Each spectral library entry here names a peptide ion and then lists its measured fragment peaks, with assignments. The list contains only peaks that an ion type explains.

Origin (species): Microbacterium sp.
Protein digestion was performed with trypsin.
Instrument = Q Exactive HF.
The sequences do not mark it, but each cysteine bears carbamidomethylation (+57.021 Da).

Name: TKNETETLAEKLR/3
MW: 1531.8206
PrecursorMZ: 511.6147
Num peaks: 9
175.119 62 y1
230.150 46 b2
416.296 37 y3
545.340 48 y4
616.381 100 y5
729.460 17 y6
830.507 14 y7
831.516 14 y7 13C
1060.600 16 y9
Confidence: firm

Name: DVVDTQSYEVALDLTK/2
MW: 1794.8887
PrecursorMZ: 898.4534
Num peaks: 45
129.102 6 y1-H2O
130.086 3 y1-NH3
136.076 5 immonium Y
147.113 9 y1
185.129 1 int(AL)
187.108 94 a2
199.071 2 int(DT-H2O)
212.103 1 int(TQ-H2O)
215.103 100 b2
216.099 2 int(QS)
217.082 12 int(DT)
229.119 2 int(EV)
230.114 9 int(TQ)
248.162 11 y2
298.140 7 int(VDT-H2O)
299.136 1 int(TQS-H2O)
300.155 5 int(EVA)
314.171 15 b3
316.151 8 int(VDT)
317.145 2 int(TQS)
327.129 6 int(DTQ-H2O)
345.142 2 int(DTQ)
361.243 11 y3
380.145 2 int(SYE)
413.239 2 int(EVAL)
429.198 6 b4
476.271 19 y4
512.234 2 b5-H2O
530.246 6 b5
589.354 11 y5
640.294 2 b6-H2O
660.396 23 y6
745.339 2 b7
759.461 15 y7
888.504 15 y8
1051.569 22 y9
1120.584 3 y10-H2O
1138.604 41 y10
1248.649 2 y11-H2O
1249.634 9 y11-NH3
1266.655 12 y11
1367.705 12 y12
1464.716 5 y13-H2O
1482.725 27 y13
1581.792 5 y14
Confidence: firm

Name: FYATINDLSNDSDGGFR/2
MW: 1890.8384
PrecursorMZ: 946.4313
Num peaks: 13
136.076 49 immonium Y
283.143 80 a2
311.138 74 b2
436.231 53 y4
465.214 13 b4-H2O
638.293 20 y6
867.366 13 y8
954.389 44 y9
1067.473 22 y10
1182.503 20 y11
1296.544 100 y12
1409.633 18 y13
1510.682 14 y14
Confidence: firm

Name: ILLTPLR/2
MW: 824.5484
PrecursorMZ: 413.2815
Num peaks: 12
70.066 7 immonium P
86.097 100 immonium L/I
175.119 8 y1
199.181 38 a2
215.140 1 int(LT)
227.175 15 b2
368.229 5 y3-NH3
385.257 7 y3
486.302 12 y4
581.370 2 y5-H2O
599.388 31 y5
712.474 6 y6
Confidence: firm